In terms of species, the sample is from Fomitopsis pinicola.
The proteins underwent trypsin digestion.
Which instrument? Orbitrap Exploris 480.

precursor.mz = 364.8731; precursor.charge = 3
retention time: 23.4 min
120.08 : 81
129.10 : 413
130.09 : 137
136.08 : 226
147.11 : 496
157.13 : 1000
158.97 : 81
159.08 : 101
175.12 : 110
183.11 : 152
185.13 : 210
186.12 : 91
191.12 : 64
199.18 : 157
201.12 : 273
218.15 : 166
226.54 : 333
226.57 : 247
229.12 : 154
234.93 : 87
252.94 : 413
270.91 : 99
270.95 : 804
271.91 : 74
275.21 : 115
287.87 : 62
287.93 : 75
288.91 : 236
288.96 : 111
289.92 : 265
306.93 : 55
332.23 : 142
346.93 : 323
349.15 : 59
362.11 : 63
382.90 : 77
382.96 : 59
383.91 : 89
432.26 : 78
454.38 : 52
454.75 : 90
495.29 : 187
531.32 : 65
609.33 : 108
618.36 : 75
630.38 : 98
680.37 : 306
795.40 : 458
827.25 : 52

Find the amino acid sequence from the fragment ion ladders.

The precursor is at m/z 364.8731, its charge is 3+, and its neutral mass is 1091.597 Da.

y ions: C-terminus first, starting mass water plus a proton (19.018):
y1 147.11: +128.09 = K
y2 275.21: +128.10 = K
y3 332.23: +57.02 = G
y4 495.29: +163.06 = Y
y5 609.33: +114.04 = N
y6 680.37: +71.04 = A
y7 795.40: +115.03 = D
Spacing between the final y ion and MH+: 297.20 = a gap of unknown composition

From these steps alone: [gap 297.20]DANYGKK.

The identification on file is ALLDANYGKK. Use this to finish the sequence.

Gap 297.20 -> ALL (297.205)
Whole peptide: calculated 1091.598 Da, measured 1091.597.

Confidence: 99%
Assigned peaks: y1-H2O 129.10, y1-NH3 130.09, imm(Y) 136.08, y1 147.11, a2 157.13, b2 185.13, y2 275.21, y3 332.23, y8 2+ 454.75, y4 495.29, y5 609.33, y6 680.37, y7 795.40